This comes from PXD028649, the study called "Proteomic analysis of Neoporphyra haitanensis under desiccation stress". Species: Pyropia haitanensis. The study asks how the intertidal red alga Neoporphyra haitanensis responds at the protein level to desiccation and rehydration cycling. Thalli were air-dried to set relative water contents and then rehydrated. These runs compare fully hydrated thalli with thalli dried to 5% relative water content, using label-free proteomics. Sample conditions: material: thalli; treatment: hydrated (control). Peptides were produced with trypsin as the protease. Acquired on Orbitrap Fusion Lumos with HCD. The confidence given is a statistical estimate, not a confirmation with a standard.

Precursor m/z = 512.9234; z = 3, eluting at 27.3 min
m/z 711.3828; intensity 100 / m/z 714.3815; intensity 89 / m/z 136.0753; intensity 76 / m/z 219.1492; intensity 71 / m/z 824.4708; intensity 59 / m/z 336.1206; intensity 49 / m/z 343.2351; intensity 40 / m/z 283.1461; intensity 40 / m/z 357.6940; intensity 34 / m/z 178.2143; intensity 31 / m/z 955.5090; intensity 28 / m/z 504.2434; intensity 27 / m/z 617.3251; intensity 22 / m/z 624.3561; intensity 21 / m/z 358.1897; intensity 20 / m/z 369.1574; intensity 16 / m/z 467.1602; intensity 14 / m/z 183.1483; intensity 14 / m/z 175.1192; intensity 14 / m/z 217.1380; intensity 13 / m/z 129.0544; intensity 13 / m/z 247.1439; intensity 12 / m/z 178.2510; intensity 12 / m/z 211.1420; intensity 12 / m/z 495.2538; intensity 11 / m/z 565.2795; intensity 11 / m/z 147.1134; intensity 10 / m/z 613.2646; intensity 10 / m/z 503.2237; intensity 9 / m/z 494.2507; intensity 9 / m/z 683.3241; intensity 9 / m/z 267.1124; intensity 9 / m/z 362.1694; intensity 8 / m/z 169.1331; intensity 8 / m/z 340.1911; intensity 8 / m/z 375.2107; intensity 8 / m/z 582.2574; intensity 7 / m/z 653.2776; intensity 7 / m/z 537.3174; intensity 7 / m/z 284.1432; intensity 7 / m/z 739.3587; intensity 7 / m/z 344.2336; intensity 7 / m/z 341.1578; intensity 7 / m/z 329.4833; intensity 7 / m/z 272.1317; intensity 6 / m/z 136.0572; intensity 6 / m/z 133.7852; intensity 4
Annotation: y1 (147.1134), y3 (343.2351), y5 (537.3174), y6 (624.3561), y7 (711.3828), y8 (824.4708), y9 (955.5090), b2 (247.1439), b3 (362.1694), b5 (582.2574), a2 (219.1492), int(DGY) (336.1206), int(DGYM) (467.1602), immonium Y (136.0753)
Peptide: FVDGYMISSGHPVK
How sure: 99%
Next best: none found
Modifications: none
Calculated mass: 1535.7442 Da
Matched intensity: 50%
Bonds covered: 9 of 13
Source protein: Uncharacterized protein (I4F81_011872, A0ACC3CH18)
Residues the ladder does not order: F1-V2, G4-Y5, G10-H11, P12-V13